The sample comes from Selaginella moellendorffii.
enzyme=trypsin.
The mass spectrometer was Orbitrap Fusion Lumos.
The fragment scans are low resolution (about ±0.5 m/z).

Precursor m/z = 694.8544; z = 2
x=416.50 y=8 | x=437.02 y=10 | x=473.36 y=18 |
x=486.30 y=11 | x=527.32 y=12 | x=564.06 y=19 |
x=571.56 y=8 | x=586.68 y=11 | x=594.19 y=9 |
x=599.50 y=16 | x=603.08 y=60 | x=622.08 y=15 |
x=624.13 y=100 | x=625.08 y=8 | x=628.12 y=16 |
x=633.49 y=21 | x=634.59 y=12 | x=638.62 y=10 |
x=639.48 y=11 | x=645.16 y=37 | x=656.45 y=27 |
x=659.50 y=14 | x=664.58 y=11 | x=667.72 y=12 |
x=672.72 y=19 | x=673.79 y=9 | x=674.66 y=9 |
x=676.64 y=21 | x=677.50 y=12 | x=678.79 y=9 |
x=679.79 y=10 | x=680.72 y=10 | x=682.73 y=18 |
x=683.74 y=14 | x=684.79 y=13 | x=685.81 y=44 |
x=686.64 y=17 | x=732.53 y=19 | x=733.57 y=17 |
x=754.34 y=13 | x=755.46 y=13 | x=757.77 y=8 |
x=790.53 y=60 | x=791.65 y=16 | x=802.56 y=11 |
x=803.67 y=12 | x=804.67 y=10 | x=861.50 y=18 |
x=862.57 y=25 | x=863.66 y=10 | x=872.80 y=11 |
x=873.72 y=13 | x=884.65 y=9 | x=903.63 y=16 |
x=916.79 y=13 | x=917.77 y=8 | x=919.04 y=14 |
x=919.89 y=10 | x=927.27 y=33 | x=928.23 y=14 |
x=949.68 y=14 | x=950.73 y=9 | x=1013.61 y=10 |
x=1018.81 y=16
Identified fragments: 416.50 [y4], 473.36 [y5], 790.53 [y8], 903.63 [y9], 603.08 [y11^2], 486.30 [b4], 599.50 [b5], 656.45 [b6], 685.81 [prec-H2O^2], 791.65 [y8 iso1]
Putative IDs: {"IAWDIGM[Oxidation]LGSGPR": "near certain, 99%"}
Precursor error: +1.7 ppm
Observed mass: 1387.694 Da